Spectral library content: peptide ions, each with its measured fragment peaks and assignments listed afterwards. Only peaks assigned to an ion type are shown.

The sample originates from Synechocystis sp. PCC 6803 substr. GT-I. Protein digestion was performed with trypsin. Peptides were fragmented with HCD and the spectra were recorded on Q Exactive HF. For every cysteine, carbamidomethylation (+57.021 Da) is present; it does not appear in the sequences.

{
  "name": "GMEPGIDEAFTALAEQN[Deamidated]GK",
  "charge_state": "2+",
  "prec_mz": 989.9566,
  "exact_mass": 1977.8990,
  "x": [147.113, 155.081, 161.074, 189.069, 201.087, 204.134, 209.092, 227.103, 268.166, 284.123, 286.140, 301.150, 316.114, 318.112, 319.161, 383.192, 429.209, 430.192, 447.220, 472.186, 512.235, 557.276, 558.249, 576.262, 583.272, 585.270, 629.290, 647.299, 682.285, 742.375, 760.383, 822.400, 829.337, 895.925, 900.377, 914.456, 932.468, 1047.441, 1061.528, 1079.538, 1150.574, 1261.604, 1279.617, 1376.633, 1394.645, 1507.728, 1564.749, 1643.786, 1661.802],
  "relInt": [6, 33, 44, 43, 4, 61, 6, 6, 29, 4, 5, 7, 8, 15, 57, 80, 12, 20, 34, 12, 27, 11, 11, 46, 26, 28, 7, 73, 4, 4, 48, 26, 6, 4, 10, 7, 80, 5, 7, 83, 60, 9, 42, 8, 100, 10, 20, 5, 50],
  "ion": ["y1", "internal PG", "a2", "b2", "internal EA", "y2", "internal EP-H2O", "internal EP", "internal PGI", "internal EPG", "internal GID", "y3-H2O", "internal DEA", "b3", "y3", "internal PGID", "y4-H2O", "y4-NH3", "y4", "b5", "internal PGIDE", "a6", "y5-H2O", "y5", "internal PGIDEA", "b6", "y6-H2O", "y6", "b7-H2O", "y7-H2O", "y7", "y16-H2O 2+", "b8", "y17 2+", "b9", "y9-H2O", "y9", "b10", "y10-H2O", "y10", "y11", "y12-H2O", "y12", "y13-H2O", "y13", "y14", "y15", "y16-H2O", "y16"]
}
Match confidence: 98%